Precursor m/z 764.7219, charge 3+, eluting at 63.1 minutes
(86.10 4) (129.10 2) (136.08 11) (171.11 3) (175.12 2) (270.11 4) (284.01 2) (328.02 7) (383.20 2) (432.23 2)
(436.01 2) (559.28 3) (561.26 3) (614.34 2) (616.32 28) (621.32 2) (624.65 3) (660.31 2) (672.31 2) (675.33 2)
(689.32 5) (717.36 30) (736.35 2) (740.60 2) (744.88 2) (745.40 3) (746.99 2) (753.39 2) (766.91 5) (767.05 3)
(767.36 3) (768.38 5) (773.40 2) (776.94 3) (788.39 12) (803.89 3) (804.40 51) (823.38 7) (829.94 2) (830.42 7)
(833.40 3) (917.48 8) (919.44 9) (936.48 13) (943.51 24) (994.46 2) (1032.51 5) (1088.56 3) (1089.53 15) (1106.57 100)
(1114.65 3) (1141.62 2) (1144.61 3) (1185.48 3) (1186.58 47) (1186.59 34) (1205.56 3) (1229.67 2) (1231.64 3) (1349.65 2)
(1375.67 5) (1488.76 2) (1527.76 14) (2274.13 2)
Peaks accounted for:
175.12 → y(1)
616.32 → y(5)
717.36 → y(6)
804.40 → y(7)
917.48 → y(8)
1032.51 → y(9)
1089.53 → y(10)
1186.58 → y(11)
1349.65 → y(12)
675.33 → y(12) 2+
171.11 → b(2)
614.34 → b(6)
830.42 → b(8)
943.51 → b(9)
1106.57 → b(10)
1375.67 → b(13)
1488.76 → b(14)
744.88 → b(14) 2+
788.39 → b(15) 2+
1088.56 → b(10)-H2O
1186.59 → b(11)-NH3
270.11 → int PGD
86.10 → imm. L/I
136.08 → imm. Y
Candidates:
- VALSDKTDLYPGDLSTGQQQR (prob. 99%)
Mods: none | Molecular formula: C97H158N28O36 | Mass error: +2.0 ppm | Intensity explained: 74% | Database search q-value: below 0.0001 | Residues the ladder does not order: V1-A2, L3-K6, T7-D8, G17-Q20

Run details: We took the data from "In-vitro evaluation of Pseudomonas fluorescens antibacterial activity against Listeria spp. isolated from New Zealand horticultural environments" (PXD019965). Sample organism: Pseudomonas fluorescens. Recorded for this sample: material: cells; medium: BHI broth; time: 24 h growth; extract: whole-cell lysate, tryptic digest. The proteins had been digested by trypsin. Instrument for these spectra: TripleTOF 6600.